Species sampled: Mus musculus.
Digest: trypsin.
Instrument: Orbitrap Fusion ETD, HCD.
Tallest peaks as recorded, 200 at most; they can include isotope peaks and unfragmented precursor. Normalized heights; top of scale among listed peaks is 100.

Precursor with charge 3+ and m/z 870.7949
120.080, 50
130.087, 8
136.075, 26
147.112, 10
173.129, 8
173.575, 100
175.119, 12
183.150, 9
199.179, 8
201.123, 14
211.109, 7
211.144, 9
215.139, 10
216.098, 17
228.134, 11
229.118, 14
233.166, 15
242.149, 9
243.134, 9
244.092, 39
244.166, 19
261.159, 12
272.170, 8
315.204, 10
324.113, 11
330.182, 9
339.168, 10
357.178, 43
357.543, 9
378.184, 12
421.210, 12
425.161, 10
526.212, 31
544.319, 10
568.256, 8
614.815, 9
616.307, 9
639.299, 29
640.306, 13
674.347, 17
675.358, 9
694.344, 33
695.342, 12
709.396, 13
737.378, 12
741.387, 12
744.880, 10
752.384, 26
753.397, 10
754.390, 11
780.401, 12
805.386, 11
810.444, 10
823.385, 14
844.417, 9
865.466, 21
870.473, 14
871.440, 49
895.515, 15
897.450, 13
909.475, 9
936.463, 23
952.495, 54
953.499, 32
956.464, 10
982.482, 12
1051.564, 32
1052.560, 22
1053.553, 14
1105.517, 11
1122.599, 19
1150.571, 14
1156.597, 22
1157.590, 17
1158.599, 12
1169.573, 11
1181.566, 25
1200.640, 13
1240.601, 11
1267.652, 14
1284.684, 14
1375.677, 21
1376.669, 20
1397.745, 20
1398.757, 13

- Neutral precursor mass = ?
  2609.363 Da, from (m/z − 1.00728) × 3.

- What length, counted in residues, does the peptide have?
  The peptide has 25 residues.

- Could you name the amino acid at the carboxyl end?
  R = arginine.

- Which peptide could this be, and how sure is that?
  VGYTPGVLTDATAELAVSLLLTTC[+45.9877]R (prob. 90%)

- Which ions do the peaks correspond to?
  175.119: y1, 324.113: y2, 425.161: y3, 526.212: y4, 639.299: y5, 752.384: y6, 865.466: y7, 952.495: y8, 1051.564: y9, 1122.599: y10, 421.210: b4, 674.347: b7, 1375.677: b14, 136.075: Imm-Y, 640.306: y5 M+1, 953.499: y8 M+1, 1052.560: y9 M+1, 1376.669: b14 M+1

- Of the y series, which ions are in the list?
  y1, y2, y3, y4, y5, y6, y7, y8, y9 and y10.